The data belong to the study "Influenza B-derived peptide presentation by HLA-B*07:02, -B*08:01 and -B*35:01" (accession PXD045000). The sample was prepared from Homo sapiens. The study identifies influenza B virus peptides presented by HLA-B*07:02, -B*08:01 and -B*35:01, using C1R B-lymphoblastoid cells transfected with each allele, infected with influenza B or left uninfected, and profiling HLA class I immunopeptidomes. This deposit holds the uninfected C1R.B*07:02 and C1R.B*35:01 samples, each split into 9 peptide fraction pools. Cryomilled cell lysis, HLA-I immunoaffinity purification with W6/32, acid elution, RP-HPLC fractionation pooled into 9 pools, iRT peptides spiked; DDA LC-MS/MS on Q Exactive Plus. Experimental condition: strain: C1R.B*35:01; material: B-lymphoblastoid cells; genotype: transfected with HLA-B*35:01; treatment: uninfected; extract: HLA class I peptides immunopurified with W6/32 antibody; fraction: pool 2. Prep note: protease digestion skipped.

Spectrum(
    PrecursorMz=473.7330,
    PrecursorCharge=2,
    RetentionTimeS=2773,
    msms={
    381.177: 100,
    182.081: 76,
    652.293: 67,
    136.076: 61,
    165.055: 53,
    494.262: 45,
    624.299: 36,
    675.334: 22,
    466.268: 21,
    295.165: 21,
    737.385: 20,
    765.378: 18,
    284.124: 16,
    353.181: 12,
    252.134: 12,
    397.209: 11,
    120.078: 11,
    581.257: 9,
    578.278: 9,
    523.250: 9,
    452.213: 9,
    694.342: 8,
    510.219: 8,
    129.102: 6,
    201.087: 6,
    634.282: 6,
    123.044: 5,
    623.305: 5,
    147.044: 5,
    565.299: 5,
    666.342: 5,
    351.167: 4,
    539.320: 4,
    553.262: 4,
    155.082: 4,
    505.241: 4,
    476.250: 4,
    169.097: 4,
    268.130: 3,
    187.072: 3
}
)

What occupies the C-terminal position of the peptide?
Residue: tyrosine (Y).

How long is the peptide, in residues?
9 residues.

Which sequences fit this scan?
EAAPPGELY
P(correct): 99%

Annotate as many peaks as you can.
136.076 (imm. Y); 155.082 (int. PG); 169.097 (int. AP); 182.081 (y1); 187.072 (int. GE); 201.087 (b2); 252.134 (int. PPG); 284.124 (int. PGE); 295.165 (y2); 351.167 (b4-18); 381.177 (int. PPGE); 397.209 (int. PGEL); 494.262 (int. PPGEL); 505.241 (b6-18); 523.250 (b6); 578.278 (y5); 624.299 (a7); 634.282 (b7-18); 652.293 (b7); 675.334 (y6); 737.385 (a8); 765.378 (b8)

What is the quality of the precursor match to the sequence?
The calculated m/z equals 473.7295; accordingly, the error equals +7.5 ppm.

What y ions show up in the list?
y1, y2, y5 and y6.

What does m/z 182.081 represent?
The peak at m/z 182.081 is assigned to y1, which represents the last residue (Y), charge 1+.

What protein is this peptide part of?
HIRA-interacting protein 3 (HIRIP3, Q9BW71), residues 516 to 524.